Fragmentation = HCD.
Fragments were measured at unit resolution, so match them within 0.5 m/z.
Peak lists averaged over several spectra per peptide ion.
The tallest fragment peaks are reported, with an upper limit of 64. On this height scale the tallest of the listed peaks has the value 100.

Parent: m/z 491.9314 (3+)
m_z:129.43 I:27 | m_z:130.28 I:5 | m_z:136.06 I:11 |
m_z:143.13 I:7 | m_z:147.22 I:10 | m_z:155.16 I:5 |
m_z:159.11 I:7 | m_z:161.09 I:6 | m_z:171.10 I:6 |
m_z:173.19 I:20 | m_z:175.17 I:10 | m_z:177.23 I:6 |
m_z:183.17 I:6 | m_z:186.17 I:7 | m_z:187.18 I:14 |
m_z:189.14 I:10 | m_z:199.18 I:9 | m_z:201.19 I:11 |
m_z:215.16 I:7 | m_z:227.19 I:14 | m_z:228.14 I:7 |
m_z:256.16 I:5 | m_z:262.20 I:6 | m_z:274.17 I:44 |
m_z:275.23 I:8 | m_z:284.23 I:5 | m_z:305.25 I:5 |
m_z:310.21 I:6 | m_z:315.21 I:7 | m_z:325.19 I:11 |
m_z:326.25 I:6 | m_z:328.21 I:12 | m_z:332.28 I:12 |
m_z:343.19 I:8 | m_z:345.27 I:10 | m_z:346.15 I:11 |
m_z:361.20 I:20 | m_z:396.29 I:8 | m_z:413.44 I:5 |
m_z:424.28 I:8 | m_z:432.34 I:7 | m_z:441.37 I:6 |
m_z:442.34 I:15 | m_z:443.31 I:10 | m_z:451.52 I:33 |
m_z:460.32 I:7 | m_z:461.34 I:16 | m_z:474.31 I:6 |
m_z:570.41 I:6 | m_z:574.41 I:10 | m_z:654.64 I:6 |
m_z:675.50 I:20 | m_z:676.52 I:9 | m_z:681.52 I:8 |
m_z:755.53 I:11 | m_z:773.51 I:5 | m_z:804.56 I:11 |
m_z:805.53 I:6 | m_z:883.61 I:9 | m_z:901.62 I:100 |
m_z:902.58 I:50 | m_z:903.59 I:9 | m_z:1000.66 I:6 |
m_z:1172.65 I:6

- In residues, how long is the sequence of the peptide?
  14 residues.

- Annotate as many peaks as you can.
  147.22: y1, 332.28: y3, 461.34: y4, 574.41: y5, 675.50: y6, 804.56: y7, 901.62: y8, 451.52: y8++, 1000.66: y9, 1172.65: y11, 201.19: b2, 474.31: b5, 315.21: y3-NH3, 883.61: y8-H2O, 183.17: b2-H2O, 284.23: b3-H2O, 173.19: a2, 274.17: a3, 676.52: y6 isotope, 805.53: y7 isotope, 902.58: y8 isotope

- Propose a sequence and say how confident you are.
  ISTGDVPETIEGKK
Reliability: almost certain, 99%

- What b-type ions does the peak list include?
  b2 and b5.

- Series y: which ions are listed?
  y1, y3, y4, y5, y6, y7, y8, y9 and y11.